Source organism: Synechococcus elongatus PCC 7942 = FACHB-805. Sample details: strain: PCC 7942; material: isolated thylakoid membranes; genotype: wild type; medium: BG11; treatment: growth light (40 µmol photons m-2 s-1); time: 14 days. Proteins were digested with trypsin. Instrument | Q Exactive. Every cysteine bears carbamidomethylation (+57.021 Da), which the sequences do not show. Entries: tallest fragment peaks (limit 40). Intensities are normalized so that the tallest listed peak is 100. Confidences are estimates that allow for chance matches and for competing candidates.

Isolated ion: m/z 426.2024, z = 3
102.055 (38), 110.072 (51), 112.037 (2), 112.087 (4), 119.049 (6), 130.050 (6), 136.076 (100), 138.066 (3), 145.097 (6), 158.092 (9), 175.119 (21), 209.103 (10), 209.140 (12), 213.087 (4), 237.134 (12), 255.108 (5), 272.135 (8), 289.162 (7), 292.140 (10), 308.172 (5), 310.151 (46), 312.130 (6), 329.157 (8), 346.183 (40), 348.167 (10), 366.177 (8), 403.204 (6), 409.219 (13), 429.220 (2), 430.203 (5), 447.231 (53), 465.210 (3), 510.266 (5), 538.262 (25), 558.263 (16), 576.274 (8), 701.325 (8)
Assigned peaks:
175.12,y1
289.16,y2
346.18,y3
447.23,y4
576.27,y5
310.15,b3
409.22,b4
538.26,b5
701.33,b6
158.09,y1-NH3
272.14,y2-NH3
329.16,y3-NH3
429.22,y4-H2O
430.20,y4-NH3
558.26,y5-H2O
292.14,b3-H2O
145.10,a2
510.27,a5
209.10,internal-AH
209.14,internal-HV-CO
237.13,internal-HV
308.17,internal-AHV
348.17,internal-HVE-H2O
366.18,internal-HVE
102.06,immonium E
110.07,immonium H
112.09,immonium R-NH3
136.08,immonium Y
Proposed sequence: TAHVEYETGNR
Reliability: very high, 99%
Calculated mass: 1275.5844 Da
Intensity explained: 93%
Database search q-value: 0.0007
Source protein: Elongation factor Tu (tuf, P33171)
Protein positions: 65-75
Cleavage: one end was not made by the enzyme
Order not shown by the fragments: T1-H3